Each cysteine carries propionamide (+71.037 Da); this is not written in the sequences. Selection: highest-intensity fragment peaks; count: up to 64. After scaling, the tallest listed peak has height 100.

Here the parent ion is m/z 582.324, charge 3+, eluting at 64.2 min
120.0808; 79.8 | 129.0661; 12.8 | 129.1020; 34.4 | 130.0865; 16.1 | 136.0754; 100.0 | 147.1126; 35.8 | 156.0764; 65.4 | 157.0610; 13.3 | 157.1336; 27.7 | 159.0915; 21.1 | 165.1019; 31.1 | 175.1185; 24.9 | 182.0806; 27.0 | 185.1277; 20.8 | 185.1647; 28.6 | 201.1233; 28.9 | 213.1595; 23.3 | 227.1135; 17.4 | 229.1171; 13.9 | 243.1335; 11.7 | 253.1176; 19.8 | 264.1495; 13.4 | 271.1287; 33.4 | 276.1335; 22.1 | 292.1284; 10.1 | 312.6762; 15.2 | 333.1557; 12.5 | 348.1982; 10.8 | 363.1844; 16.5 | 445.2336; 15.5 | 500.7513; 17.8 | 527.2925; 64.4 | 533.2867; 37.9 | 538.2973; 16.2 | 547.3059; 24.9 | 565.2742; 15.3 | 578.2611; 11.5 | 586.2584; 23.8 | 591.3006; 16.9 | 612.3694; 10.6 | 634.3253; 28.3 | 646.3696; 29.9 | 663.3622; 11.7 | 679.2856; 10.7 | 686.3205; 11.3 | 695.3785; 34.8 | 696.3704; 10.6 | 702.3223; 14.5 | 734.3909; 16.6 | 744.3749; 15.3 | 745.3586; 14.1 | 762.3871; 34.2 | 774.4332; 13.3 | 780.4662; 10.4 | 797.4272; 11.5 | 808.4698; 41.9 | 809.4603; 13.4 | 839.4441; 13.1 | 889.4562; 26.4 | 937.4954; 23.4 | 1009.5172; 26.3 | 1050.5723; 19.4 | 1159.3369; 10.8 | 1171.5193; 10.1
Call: RLEQPALYQVALSEK
Match confidence: 99%
Other contenders: none
Theoretical neutral mass: 1743.9519 Da
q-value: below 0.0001
Residues the ladder does not order: R1-Q4, A11-L12, S13-E14
Ions assigned: 129.10: y1-18, 130.09: y1-17, 136.08: imm. Y, 147.11: y1, 264.15: b4^2+, 312.68: b5^2+, 348.20: b6^2+, 363.18: y3, 527.29: b4, 547.31: y5, 646.37: y6, 695.38: b6, 774.43: y7, 780.47: a7, 808.47: b7, 937.50: y8, 1050.57: y9

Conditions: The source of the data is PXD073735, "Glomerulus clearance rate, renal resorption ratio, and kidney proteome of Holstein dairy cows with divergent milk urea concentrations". The sample was prepared from Bos taurus. The sample: strain: German Holstein; material: kidney cortex and medulla; medium: total mixed ration, 15% crude protein. The protein sample was treated with trypsin for digestion. The measurements were made on Q Exactive HF.